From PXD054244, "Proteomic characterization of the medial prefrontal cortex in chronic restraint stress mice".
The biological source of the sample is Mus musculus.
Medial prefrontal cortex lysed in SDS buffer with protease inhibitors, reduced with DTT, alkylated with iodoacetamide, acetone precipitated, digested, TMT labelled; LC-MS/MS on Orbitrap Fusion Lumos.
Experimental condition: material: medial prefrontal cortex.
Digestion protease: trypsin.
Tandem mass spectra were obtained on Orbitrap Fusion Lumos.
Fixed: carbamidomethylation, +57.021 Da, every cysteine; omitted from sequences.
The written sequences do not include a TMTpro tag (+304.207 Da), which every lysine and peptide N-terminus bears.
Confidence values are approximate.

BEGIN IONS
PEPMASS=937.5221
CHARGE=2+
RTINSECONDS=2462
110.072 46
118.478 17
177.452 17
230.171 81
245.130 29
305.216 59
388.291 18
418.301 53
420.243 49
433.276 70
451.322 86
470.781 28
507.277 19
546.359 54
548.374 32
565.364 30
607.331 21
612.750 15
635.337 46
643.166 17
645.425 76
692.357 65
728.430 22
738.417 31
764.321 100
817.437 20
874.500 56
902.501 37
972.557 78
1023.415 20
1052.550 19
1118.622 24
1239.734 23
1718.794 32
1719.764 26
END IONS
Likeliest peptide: DSQGPLPFYNK
Confidence in the match: 99%
Close rivals: none close
Modifications: only the fixed ones | Chemical formula: C74[13C]14H134N16[15N]4O24 | Monoisotopic mass: 1873.0231 Da | Intensity explained: 39% | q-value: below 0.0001 | Protein match: Mitochondrial dicarboxylate carrier (Slc25a10, Q9QZD8) | Protein's organism: Mus musculus | Order taken from the database: P5-L6, P7-F8
Explained peaks: cleaved tag = 305.22 | b1+ = 420.24 | y1+ = 451.32 | b2+ = 507.28 | y2+ = 565.36 | b3+ = 635.34 | b4+ = 692.36 | y3+ = 728.43 | a6+ = 874.50 | b6+ = 902.50 | y5+ = 972.56